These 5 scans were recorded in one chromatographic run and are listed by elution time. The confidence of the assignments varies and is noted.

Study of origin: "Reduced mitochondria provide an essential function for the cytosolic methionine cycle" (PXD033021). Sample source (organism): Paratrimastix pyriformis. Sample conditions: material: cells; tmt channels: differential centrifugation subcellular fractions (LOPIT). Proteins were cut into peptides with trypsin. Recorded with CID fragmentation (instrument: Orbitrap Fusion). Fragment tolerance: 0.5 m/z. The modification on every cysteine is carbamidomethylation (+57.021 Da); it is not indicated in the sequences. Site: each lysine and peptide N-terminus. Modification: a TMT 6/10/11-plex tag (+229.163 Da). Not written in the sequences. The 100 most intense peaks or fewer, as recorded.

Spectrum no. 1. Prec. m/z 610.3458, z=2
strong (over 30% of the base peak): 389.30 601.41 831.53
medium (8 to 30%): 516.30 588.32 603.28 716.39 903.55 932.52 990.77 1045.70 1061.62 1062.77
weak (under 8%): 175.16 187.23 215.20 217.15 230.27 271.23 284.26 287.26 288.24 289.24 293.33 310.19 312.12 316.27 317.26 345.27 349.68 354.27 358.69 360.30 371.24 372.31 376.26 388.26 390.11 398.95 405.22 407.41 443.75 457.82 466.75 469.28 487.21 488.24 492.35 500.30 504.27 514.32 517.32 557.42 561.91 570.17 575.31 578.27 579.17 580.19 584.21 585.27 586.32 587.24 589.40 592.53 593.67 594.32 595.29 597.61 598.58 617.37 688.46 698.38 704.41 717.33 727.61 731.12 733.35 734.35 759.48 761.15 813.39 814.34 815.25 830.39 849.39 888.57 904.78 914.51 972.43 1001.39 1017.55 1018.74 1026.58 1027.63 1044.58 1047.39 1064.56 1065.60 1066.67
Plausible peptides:
* SAQSLDTLR [high]
Mass error: -0.0 ppm; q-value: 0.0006; Specificity: one end was not made by the enzyme
Annotation: y1+ 175.16 | y2-NH3+ 271.23 | b1+ 317.26 | y3-NH3+ 372.31 | b2+ 388.26 | y3+ 389.30 | y3+ M+1 390.11 | y4-NH3+ 487.21 | y4+ 504.27 | b3+ 516.30 | b3+ M+1 517.32 | b4-H2O+ 585.27 | precursor-H2O++ 601.41 | b4+ 603.28 | b5-H2O+ 698.38 | y6+ 704.41 | b5+ 716.39 | b5+ M+1 717.33 | b6+ 831.53 | y8+ 903.55 | b7-H2O+ 914.51 | b7+ 932.52 | b8-H2O+ 1027.63 | b8+ 1045.70

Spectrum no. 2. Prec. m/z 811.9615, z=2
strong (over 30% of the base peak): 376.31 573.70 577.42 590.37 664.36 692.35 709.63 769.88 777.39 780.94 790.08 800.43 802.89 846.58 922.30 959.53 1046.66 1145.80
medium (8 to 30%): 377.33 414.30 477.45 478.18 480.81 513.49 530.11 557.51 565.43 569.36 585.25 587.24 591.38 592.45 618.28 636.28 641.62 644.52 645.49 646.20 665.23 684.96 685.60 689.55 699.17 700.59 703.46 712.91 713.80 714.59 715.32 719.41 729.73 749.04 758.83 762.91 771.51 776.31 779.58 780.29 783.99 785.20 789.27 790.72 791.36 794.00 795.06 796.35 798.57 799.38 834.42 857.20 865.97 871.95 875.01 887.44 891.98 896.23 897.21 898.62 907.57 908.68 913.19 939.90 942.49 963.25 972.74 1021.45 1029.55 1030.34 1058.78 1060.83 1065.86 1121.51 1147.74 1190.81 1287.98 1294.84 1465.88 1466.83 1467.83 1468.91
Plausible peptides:
* FTSVIGPN(+0.98)GSGK [high]
Mass error: +0.2 ppm; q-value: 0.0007
Annotation: y1+ 376.31 | b2+ 478.18 | b3+ 565.43 | y10++ 573.70 | y4+ 577.42 | b4+ 664.36 | b4+ M+1 665.23 | y5+ 692.35 | b5+ 777.39 | y6+ 789.27 | precursor-H2O++ 802.89 | b6+ 834.42 | y7+ 846.58 | y8+ 959.53 | b8-NH3+ 1029.55 | b8+ 1046.66 | y9+ 1058.78 | y10+ 1145.80 | b10+ 1190.81

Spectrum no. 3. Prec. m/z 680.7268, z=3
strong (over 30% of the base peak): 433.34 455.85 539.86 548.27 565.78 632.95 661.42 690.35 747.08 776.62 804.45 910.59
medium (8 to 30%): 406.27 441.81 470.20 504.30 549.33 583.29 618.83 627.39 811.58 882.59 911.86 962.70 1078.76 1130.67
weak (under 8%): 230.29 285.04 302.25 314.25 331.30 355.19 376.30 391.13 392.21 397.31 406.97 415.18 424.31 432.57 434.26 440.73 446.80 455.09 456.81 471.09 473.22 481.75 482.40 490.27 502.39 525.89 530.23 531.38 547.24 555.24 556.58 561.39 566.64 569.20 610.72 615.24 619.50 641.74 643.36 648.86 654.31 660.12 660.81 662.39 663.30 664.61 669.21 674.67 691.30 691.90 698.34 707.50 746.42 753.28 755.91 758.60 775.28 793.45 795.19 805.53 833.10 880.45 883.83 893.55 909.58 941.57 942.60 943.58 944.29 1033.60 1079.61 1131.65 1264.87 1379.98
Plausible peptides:
* RGLAPSVPAWDLN(+0.98)GK [high]
Mass error: +0.8 ppm; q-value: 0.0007
Annotation: b4++ 314.25 | y4++ 331.30 | y1+ 376.30 | b6++ 406.27 | y2+ 433.34 | y2+ M+1 434.26 | b7++ 455.85 | b8++ 504.30 | b9++ 539.86 | y3+ 548.27 | y3+ M+1 549.33 | y8++ 565.78 | b4+ 627.39 | b10++ 632.95 | y4+ 661.42 | y4+ M+1 662.39 | b11++ 690.35 | b12++ 747.08 | y5+ 776.62 | b13++ 804.45 | b6+ 811.58 | b14++ 833.10 | a7+ 882.59 | b7-NH3+ 893.55 | b7+ 910.59 | y6+ 962.70 | y7+ 1033.60 | b9+ 1078.76 | b9+ M+1 1079.61 | y8+ 1130.67 | y8+ M+1 1131.65 | b10+ 1264.87

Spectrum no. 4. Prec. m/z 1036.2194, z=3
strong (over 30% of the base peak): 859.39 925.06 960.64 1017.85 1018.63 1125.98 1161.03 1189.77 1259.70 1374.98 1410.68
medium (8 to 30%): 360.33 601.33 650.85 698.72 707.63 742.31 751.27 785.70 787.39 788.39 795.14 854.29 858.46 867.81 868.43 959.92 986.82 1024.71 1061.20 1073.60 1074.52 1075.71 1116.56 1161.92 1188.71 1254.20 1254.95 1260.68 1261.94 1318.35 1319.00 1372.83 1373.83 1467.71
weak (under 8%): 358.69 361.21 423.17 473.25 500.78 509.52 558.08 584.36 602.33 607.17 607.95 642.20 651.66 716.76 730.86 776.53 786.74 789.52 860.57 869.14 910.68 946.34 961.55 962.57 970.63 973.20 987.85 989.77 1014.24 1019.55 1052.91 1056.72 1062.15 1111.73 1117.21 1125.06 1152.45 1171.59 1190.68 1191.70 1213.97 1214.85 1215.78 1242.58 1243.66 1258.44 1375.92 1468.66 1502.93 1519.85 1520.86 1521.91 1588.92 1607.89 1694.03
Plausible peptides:
* KEEATPVSLSSFLADSQAGQ(+0.98)QLANR [low]
* KEEATPVSLSSFLADSQAGQQ(+0.98)LANR [very low]
* KEEATPVSLSSFLADSQAGQQLAN(+0.98)R [very low]
Annotation for the first candidate: y3+ 360.33 | y4+ 473.25 | b5++ 509.52 | b6++ 558.08 | y5-NH3+ 584.36 | y5+ 601.33 | y5+ M+1 602.33 | b8++ 650.85 | b9-H2O++ or b2-H2O+ 698.72 | b9++ 707.63 | b10++ 751.27 | y7+ 787.39 | y8+ 858.46 | b12++ 868.43 | b14++ 959.92 | y9+ 986.82 | y9+ M+1 987.85 | b15++ or b5+ 1017.85 | b16++ 1061.20 | y10+ 1073.60 | b18++ 1161.03 | y11-NH3+ 1171.59 | y11+ 1188.71 | b7+ 1213.97 | y12+ 1259.70 | y13+ 1372.83 | y14+ 1519.85 | y14+ M+1 1520.86 | y16+ 1694.03

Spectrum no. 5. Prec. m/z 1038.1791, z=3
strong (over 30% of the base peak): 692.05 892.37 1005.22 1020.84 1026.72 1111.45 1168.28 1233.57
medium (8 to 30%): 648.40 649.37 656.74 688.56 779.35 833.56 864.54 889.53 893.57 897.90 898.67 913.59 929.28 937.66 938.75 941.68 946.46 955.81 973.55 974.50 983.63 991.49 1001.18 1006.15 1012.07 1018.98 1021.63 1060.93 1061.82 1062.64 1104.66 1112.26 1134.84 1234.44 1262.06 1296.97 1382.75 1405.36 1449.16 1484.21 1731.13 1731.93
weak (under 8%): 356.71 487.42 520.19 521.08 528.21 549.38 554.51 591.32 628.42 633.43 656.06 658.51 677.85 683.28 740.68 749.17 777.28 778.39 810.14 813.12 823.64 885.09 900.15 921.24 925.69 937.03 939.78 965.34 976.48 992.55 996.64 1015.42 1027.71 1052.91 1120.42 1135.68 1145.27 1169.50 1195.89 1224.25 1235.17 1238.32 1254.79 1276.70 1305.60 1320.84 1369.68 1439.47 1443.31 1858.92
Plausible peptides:
* VYHTVDYFGAPDAEDVLVLMGSGAASAQ [high]
Mass error: +3.0 ppm; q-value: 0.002; Specificity: one end was not made by the enzyme
Annotation: b7++ 554.51 | y7+ 591.32 | y8+ 648.40 | y8+ M+1 649.37 | b9++ 656.74 | b10++ 692.05 | b11++ 740.68 | y9+ 779.35 | b13++ 833.56 | y10+ 892.37 | b14++ 897.90 | b15-H2O++ 946.46 | b15++ 955.81 | y11-H2O+ 973.55 | y11-NH3+ 974.50 | y11+ 991.49 | b16++ 1005.22 | b17++ 1061.82 | y12+ 1104.66 | b18++ 1111.45 | b20-H2O++ 1224.25 | b20++ 1233.57 | b8+ 1254.79 | b21++ 1262.06 | b10+ 1382.75 | b27++ 1484.21 | y18+ 1731.13 | y18+ M+1 1731.93 | y20+ 1858.92